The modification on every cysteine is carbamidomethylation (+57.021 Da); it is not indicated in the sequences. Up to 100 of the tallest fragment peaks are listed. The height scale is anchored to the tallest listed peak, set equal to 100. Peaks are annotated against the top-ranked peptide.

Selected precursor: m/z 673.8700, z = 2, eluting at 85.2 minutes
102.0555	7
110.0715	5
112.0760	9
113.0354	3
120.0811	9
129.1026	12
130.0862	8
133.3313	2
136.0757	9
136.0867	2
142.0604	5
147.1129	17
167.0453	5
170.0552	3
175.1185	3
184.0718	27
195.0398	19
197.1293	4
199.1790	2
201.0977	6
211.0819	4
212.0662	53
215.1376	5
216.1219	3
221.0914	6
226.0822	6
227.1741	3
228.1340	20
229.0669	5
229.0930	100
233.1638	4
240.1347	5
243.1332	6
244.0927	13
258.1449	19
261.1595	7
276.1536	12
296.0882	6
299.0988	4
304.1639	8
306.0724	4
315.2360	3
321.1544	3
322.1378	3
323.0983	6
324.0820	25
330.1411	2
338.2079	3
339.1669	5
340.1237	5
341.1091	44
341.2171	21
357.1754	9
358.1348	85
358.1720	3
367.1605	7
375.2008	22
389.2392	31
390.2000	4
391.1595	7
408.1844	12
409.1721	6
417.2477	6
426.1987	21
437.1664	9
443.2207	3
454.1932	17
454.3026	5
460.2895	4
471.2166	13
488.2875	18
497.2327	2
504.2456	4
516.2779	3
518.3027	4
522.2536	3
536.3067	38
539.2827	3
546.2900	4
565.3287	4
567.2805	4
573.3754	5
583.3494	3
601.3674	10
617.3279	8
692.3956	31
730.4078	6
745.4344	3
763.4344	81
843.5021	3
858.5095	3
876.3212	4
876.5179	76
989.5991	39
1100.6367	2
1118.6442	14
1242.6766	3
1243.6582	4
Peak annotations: 175.1185 (y1), 304.1639 (y2), 601.3674 (y5), 730.4078 (y6), 417.2477 (b3), 546.2900 (b4), 617.3279 (b5), 583.3494 (y5-H2O), 102.0555 (imm(E)), 120.0811 (imm(F))
Sequence: FVK[Acetyl]EAEALIER
Assignment confidence: 0.35
Runners-up: none in contention
Precursor neutral mass: 1345.725 Da

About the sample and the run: This one is from Homo sapiens. Sample details: strain: SGBS; material: differentiating adipocytes (cells); treatment: adipogenic differentiation; extract: acetyl-lysine immunoaffinity enriched peptides. The proteins had been digested by trypsin. Instrument: Q Exactive HF.